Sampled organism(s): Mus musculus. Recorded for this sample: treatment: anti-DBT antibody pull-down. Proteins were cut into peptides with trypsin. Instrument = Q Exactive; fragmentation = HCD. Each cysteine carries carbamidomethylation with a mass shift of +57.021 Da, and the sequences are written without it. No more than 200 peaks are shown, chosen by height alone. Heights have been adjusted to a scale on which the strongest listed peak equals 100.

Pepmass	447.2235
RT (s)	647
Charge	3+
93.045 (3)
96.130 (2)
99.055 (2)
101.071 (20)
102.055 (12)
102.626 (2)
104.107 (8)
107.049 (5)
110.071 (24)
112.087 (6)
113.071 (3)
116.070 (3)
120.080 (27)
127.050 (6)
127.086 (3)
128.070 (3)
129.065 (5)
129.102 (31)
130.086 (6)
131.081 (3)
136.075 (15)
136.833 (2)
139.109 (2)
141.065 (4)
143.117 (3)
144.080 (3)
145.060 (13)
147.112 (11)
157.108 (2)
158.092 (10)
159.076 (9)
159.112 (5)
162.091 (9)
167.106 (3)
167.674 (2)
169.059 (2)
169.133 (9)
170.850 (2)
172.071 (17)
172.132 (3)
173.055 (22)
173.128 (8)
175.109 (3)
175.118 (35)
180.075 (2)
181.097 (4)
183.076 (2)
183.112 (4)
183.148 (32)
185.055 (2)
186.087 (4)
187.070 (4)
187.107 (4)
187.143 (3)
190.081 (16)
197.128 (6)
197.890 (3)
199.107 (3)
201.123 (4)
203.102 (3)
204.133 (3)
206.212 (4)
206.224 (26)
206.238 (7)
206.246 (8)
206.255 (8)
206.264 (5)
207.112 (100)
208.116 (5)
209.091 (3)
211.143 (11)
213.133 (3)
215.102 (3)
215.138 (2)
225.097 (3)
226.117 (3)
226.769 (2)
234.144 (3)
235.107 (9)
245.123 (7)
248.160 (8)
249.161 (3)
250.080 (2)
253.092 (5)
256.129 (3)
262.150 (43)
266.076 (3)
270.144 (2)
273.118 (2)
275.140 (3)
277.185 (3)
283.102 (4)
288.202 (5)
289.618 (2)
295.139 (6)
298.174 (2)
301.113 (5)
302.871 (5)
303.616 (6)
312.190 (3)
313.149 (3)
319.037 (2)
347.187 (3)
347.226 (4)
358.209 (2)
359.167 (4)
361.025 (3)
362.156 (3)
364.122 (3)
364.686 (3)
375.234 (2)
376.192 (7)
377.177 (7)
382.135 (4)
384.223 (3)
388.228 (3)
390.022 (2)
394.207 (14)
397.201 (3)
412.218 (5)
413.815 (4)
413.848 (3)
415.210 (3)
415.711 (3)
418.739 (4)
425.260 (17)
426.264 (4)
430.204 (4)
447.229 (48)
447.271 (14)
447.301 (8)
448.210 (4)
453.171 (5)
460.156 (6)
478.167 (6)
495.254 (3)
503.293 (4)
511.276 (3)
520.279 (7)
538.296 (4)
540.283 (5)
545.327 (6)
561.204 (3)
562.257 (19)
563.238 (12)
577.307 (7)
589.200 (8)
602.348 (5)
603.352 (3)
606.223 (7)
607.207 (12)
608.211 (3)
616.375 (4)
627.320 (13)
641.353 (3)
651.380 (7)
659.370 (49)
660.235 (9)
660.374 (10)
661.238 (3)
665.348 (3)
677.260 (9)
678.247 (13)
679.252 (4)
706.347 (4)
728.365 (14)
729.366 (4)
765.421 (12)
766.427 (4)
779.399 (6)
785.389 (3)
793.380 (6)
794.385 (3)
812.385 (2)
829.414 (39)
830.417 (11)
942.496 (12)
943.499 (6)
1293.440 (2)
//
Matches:
1. DGQPLTTSDHIR	99%
PTMs: none
Bonds covered: 10 of 11
What each peak is: 101.071: Imm-Q | 110.071: Imm-H | 112.087: Imm-R-NH3 | 145.060: a2 | 157.108: y1-H2O | 158.092: y1-NH3 | 173.055: b2 | 175.118: y1 | 213.133: y3++ | 273.118: a3 | 283.102: b3-H2O | 288.202: y2 | 301.113: b3 | 312.190: internal PLT | 347.187: y9+++ | 364.686: y6++ | 415.210: y7++ | 415.711: y7++ M+1 | 425.260: y3 | 426.264: y3 M+1 | 511.276: y9-H2O++ | 520.279: y9++ | 540.283: y4 | 627.320: y5 | 728.365: y6 | 729.366: y6 M+1 | 812.385: y7-NH3 | 829.414: y7 | 830.417: y7 M+1 | 942.496: y8 | 943.499: y8 M+1